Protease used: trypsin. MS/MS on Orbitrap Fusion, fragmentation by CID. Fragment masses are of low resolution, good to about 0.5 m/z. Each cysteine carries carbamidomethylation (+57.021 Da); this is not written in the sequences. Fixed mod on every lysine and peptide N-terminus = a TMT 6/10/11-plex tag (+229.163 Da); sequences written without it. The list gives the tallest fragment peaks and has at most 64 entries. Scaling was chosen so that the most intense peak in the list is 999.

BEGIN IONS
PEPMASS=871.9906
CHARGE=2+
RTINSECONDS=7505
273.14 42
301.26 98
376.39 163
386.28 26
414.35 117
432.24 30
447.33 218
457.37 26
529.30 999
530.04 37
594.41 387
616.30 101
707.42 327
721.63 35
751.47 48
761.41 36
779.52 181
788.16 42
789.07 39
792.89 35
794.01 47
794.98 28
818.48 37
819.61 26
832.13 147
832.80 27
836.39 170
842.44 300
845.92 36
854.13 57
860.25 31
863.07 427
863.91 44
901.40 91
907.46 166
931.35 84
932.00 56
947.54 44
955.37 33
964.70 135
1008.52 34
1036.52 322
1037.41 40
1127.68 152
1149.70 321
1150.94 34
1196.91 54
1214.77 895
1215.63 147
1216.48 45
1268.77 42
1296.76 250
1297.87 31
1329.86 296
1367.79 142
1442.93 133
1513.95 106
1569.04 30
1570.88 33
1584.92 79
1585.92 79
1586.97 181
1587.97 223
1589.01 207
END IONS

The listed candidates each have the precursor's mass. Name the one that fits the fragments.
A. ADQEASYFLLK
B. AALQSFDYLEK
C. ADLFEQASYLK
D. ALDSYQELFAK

Final answer: D, ALDSYQELFAK. Ion matches (b and y): 5 for A, 5 for B, 7 for C and 21 for D.

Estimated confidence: secure, 99%
Peak annotations:
mz,ion
529.30,b3
1214.77,y8
863.07,precursor-H2O²⁺
594.41,y3
707.42,y4
1036.52,b7
1149.70,b8
1329.86,y9
1296.76,b9
447.33,y2
779.52,b5
836.39,y5
907.46,b6
376.39,y1
1127.68,y7
1215.63,y8 13C
1367.79,b10
964.70,y6
1442.93,y10
414.35,b2
616.30,b4
301.26,b1
751.47,a5
947.54,y6-NH3
273.14,a1
1268.77,a9
1037.41,b7 13C
818.48,y5-H2O
761.41,b5-H2O
1008.52,a7
1297.87,b9 13C
386.28,a2